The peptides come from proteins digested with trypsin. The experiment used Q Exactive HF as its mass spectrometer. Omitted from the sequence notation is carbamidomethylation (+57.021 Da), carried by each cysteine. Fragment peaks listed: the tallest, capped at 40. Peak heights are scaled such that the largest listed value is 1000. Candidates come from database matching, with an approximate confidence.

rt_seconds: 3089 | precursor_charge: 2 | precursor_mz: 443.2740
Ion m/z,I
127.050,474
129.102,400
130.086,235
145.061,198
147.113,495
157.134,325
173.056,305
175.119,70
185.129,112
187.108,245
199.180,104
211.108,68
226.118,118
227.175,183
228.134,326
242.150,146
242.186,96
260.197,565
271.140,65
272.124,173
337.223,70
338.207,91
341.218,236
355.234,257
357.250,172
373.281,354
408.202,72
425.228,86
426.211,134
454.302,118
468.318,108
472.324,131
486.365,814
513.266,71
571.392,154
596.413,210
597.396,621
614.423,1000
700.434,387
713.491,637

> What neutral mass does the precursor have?
Using (m/z − 1.00728) × 2, the mass is 884.533 Da.

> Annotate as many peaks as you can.
614.423  y5+
486.365  y4+
713.491  y6+
597.396  y5-NH3+
260.197  y2+
147.113  y1+
129.102  y1-H2O+
373.281  y3+
228.134  internal-VQ
173.056  b2+
355.234  internal-QLL
341.218  internal-VQL
130.086  y1-NH3+
145.061  a2+
227.175  internal-LL
272.124  b3+
357.250  y6++
242.150  internal-QL
454.302  internal-VQLL
468.318  internal-QLLL
199.180  internal-LL-CO
242.186  y2-H2O+
513.266  b5+

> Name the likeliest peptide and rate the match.
GDVQLLLK, high

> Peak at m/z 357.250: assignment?
At m/z 357.250: y6++, corresponding to the last 6 residues (VQLLLK), charge 2+.

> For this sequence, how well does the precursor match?
Compared with the calculated m/z (443.2738), the error amounts to +0.4 ppm.

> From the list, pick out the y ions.
y1, y2, y3, y4, y5 and y6.